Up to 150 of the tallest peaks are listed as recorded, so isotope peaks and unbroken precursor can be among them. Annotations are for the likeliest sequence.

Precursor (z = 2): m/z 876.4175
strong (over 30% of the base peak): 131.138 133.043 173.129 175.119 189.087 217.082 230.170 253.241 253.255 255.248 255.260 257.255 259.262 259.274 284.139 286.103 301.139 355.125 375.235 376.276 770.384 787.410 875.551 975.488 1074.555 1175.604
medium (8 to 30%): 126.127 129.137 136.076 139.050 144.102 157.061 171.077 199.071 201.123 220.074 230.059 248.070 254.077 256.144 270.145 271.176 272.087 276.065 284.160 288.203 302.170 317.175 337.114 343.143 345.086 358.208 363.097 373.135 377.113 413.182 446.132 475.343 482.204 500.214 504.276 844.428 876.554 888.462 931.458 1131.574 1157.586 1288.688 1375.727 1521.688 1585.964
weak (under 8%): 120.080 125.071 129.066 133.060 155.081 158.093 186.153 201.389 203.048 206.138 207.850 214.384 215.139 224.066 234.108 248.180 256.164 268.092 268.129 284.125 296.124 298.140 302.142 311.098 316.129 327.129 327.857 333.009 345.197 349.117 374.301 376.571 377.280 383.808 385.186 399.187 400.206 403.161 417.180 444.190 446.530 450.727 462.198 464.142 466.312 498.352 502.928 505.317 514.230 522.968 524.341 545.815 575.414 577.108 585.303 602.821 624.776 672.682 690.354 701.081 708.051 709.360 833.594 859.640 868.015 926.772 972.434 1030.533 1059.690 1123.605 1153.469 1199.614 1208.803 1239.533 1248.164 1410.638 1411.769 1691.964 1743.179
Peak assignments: 126.13: reporter ion, 129.14: reporter ion, 131.14: reporter ion, 133.04: Imm-C(cam), 158.09: y(1)-NH3, 175.12: y(1), 189.09: a(2), 199.07: b(2)-H2O, 217.08: b(2), 271.18: y(2)-NH3, 284.16: int SLT-H2O, 288.20: y(2), 302.17: int SLT, 345.09: int DC[Carbamidomethyl]S-H2O, 349.12: a(3), 358.21: y(3)-NH3, 363.10: int DC[Carbamidomethyl]S, 375.24: y(3), 377.11: b(3), 385.19: int TPW, 403.16: int WES, 413.18: int PWE, 446.13: b(4)-H2O, 462.20: int C[Carbamidomethyl]SLT, 464.14: b(4), 500.21: int PWES, 504.28: y(4), 514.23: int TPWE, 690.35: y(5), 770.38: y(6)-NH3, 787.41: y(6), 888.46: y(7), 975.49: y(8), 1074.56: y(9), 1157.59: y(10)-H2O, 1175.60: y(10), 1288.69: y(11), 1375.73: y(12)
Match: TDC[Carbamidomethyl]SLTVSTPWESLR
Confidence: near certain, 99%
Other candidates: none
Modifications: carbamidomethylation on C3
Formula: C74H118N20O27S
Intensity explained: 40%
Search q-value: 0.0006
Neutral mass: 1750.820 Da
Order taken from the database: T1-D2

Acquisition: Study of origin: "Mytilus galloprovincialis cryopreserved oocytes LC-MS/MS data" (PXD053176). The specimen is from Mytilus galloprovincialis. Experimental condition: material: oocytes; multiplexed conditions: seawater control, DMSO 1.5 M, ethylene glycol 1.5 M, each cryoprotectant with flash freezing or monitored slow freezing; fraction: 3. Protein cleavage by trypsin. Which instrument? LTQ Orbitrap Elite.